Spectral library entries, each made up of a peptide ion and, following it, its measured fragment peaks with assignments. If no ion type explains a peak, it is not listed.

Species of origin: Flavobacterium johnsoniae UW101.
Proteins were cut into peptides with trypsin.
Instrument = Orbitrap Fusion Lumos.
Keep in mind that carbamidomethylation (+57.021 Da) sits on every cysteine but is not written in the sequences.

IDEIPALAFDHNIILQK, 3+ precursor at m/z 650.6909
169.096	47	PA internal
185.127	9	AL internal
201.122	41	a_2
217.081	12	DE-CO internal
229.117	100	b_2
242.148	11	LQ internal
245.076	36	DE internal
257.159	12	y_2-H2O
258.143	14	y_2-NH3
275.170	16	y_2
282.180	46	IPA internal
330.164	11	a_3
353.216	12	PALA internal
358.159	85	b_3
388.254	25	y_3
501.336	13	y_4
599.831	12	y_10++
615.308	12	PALAFD internal
656.370	24	y_11++
728.467	13	y_6
740.417	51	y_13++
865.520	22	y_7
1127.611	28	y_9
1198.651	27	y_10
Match confidence: 99%

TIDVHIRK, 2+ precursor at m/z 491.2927
110.070	3	imm H
129.101	14	y_1-H2O
147.112	2	y_1
187.143	100	a_2
215.138	14	b_2
229.117	2	ID internal
237.133	1	VH internal
277.181	9	y_4++
303.213	6	y_2
312.154	1	b_3-H2O
326.715	8	y_5++
330.164	18	b_3
352.160	5	DVH internal
375.223	1	y_6-H2O++
375.715	1	y_6-NH3++
384.228	14	y_6++
399.269	1	y_3-NH3
407.249	1	HIR internal
416.296	10	y_3
418.241	2	b_7++
440.770	7	y_7++
465.243	2	IDVH internal
482.288	2	parent-H2O++
506.317	1	VHIR internal
536.328	2	y_4-NH3
538.296	1	a_5
553.354	28	y_4
566.290	2	b_5
635.396	1	y_5-NH3
652.421	23	y_5
749.436	3	y_6-H2O
750.423	6	y_6-NH3
767.447	88	y_6
880.530	2	y_7
Match confidence: 99%

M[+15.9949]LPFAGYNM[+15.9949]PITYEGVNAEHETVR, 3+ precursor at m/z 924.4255
175.118	8	y_1
183.148	18	LP-CO internal
211.143	7	LP internal
217.133	39	PF-CO internal
233.131	100	a_2
237.122	6	TY-CO internal
245.128	22	PF internal
261.125	15	b_2
262.084	8	NM[+15.9949] internal
265.117	5	TY internal
274.186	4	y_2
278.112	5	YN internal
294.180	14	b_3-CH4SO
312.191	8	PIT internal
316.164	18	PFA internal
335.134	9	GYN internal
358.178	8	b_3
373.185	9	PFAG internal
375.233	12	y_3
482.168	6	GYNM[+15.9949] internal
504.276	13	y_4
536.249	7	PFAGY internal
556.276	5	y_10++
604.294	5	PITYE internal
641.333	36	y_5
650.290	11	PFAGYN internal
752.851	7	y_13++
770.374	17	y_6
841.412	18	y_7
857.918	13	y_15++
938.429	9	y_8-NH3
955.453	46	y_8
1054.522	11	y_9
1090.495	5	b_10-CH4SO
1094.520	6	y_10-NH3
1111.542	64	y_10
1222.571	6	y_11-H2O
1240.582	39	y_11
1403.644	42	y_12
1486.677	4	y_13-H2O
1487.669	6	y_13-NH3
1504.691	51	y_13
1617.773	8	y_14
1697.805	5	y_15-NH3
1714.826	46	y_15
Match confidence: 99%